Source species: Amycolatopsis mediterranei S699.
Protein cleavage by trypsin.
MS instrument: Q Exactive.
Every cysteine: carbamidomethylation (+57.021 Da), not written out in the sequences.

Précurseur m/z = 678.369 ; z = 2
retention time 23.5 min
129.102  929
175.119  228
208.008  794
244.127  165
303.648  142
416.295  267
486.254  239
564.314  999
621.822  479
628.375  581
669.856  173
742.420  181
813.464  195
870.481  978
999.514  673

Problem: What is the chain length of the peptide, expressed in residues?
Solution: The peptide is 12 residues long.

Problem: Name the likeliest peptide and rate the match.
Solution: IDKEGANPDKIR 99%

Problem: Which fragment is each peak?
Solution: 175.119 is y1 +R, 416.295 is y3 +KI, 628.375 is y5 +PD, 742.420 is y6 +N, 813.464 is y7 +A, 870.481 is y8 +G, 999.514 is y9 +E, 564.314 is y10^2+ +K, 621.822 is y11^2+ +D, 486.254 is b4, 669.856 is precursor-NH3^2+, 244.127 is DK internal

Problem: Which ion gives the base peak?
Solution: The m/z 564.314 peak is y10^2+, meaning the last 10 residues (KEGANPDKIR), charge 2+.

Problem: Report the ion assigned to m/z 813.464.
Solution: The ion y7 accounts for m/z 813.464: the last 7 residues (ANPDKIR), charge 1+.

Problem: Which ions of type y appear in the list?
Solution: y1, y3, y5, y6, y7, y8, y9, y10 and y11.

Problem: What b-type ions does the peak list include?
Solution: b4.